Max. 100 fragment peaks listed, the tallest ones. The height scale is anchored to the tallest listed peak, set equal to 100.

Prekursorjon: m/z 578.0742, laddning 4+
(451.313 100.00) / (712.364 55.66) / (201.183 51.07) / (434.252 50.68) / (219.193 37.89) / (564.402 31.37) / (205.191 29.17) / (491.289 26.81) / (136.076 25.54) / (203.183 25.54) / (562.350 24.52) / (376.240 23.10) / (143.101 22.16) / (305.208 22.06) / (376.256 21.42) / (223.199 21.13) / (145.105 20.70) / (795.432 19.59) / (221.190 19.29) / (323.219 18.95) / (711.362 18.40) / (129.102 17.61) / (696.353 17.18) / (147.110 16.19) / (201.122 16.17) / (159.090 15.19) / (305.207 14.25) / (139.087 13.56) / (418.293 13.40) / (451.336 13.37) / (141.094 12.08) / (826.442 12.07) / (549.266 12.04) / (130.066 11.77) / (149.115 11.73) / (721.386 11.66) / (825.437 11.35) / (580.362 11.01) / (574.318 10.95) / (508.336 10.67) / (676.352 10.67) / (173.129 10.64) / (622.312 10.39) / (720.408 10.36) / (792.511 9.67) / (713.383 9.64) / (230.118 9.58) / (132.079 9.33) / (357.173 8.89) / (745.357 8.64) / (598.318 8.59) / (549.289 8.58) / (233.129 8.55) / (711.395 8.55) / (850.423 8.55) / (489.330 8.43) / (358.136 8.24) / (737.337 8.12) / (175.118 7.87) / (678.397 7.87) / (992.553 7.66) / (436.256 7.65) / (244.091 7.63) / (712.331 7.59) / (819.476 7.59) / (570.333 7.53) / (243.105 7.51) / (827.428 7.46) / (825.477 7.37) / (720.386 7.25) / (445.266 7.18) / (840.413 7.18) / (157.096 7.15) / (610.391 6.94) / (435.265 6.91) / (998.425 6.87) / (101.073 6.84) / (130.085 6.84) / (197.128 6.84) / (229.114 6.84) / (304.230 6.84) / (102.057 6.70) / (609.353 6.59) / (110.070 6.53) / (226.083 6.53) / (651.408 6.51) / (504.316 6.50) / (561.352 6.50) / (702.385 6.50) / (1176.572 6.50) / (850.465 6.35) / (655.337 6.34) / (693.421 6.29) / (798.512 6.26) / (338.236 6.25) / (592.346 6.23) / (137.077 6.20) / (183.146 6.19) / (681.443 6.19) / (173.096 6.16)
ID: [iTRAQ8plex]-WTQVNQDIAEQLQK[iTRAQ8plex] 35%; alternatively another sequence or form 65%
Measured neutral mass: 2308.268 Da
Identified fragments: 159.09 = imm W, 451.31 = y1, 491.29 = b1, 562.35 = y2-NH3, 574.32 = b2-H2O, 592.35 = b2, 702.39 = b3-H2O, 720.41 = b3, 795.43 = y11++, 819.48 = b4, 850.47 = y12-H2O++, 1176.57 = b7

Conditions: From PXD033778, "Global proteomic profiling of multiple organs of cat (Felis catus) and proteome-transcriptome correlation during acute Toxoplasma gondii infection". Material from Felis catus was analysed. Recorded for this sample: time: 7 days post-infection. The peptides result from digestion with trypsin. Measurements were performed with TripleTOF 5600 as the instrument.